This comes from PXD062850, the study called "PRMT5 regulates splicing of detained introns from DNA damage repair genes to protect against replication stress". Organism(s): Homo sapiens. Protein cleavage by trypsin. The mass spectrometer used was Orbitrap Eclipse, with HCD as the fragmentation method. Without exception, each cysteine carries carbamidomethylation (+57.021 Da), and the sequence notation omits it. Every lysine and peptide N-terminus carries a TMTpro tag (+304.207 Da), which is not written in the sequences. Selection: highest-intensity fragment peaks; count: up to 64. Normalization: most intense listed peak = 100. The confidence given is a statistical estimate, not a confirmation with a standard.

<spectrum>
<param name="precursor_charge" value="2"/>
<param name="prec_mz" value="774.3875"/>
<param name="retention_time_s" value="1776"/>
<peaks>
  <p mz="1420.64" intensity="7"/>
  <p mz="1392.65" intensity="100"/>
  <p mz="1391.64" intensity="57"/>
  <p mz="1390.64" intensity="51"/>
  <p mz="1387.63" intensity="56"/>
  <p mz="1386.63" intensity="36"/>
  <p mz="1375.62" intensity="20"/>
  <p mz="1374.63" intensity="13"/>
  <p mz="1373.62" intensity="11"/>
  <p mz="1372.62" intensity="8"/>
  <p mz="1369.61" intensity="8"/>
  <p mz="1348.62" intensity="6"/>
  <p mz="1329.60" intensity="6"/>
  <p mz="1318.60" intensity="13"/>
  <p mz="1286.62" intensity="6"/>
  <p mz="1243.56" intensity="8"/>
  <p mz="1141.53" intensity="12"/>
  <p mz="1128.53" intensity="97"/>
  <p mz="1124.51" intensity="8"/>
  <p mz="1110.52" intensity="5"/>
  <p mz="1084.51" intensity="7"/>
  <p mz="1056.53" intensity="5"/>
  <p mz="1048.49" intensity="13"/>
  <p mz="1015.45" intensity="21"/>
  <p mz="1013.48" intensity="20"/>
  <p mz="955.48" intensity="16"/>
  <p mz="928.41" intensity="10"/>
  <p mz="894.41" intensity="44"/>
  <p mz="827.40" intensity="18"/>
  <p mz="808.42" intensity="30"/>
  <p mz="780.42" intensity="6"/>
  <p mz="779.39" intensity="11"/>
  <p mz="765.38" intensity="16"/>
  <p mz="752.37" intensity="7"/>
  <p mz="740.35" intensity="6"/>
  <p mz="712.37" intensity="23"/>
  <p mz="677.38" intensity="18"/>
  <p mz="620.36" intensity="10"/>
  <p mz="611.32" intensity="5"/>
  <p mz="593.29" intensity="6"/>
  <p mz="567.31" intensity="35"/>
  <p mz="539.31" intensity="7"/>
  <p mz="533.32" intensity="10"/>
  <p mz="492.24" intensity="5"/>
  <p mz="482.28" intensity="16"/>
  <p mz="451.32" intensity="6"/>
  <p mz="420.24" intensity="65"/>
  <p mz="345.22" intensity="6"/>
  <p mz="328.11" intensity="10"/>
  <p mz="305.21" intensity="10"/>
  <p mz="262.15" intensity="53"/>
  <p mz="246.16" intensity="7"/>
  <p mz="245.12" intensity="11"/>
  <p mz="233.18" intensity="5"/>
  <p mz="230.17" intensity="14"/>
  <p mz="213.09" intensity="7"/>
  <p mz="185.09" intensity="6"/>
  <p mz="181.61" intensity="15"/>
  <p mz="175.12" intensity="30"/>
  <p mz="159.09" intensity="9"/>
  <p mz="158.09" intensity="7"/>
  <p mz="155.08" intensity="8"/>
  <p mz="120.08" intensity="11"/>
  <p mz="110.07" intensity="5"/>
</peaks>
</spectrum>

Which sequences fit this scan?
DLSGMFTTESR
Reliability: confident, 99%
Runners-up: none found

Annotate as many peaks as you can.
mz,ion
175.12,y1
262.15,y2
492.24,y4
593.29,y5
740.35,y6
928.41,y8
1015.45,y9
1128.53,y10
420.24,b1
533.32,b2
620.36,b3
677.38,b4
808.42,b5
955.48,b6
1056.53,b7
1286.62,b9
158.09,y1-NH3
245.12,y2-NH3
1110.52,y10-H2O
780.42,a5
765.38,precursor-H2O++
120.08,imm F
305.21,tag ion

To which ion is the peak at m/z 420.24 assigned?
The signal at m/z 420.24 corresponds to b1, namely the first residue (D), charge 1+.

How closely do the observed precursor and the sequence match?
Calc. m/z 774.3884, error -1.1 ppm.

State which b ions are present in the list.
b1, b2, b3, b4, b5, b6, b7 and b9.

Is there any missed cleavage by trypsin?
Count: 0.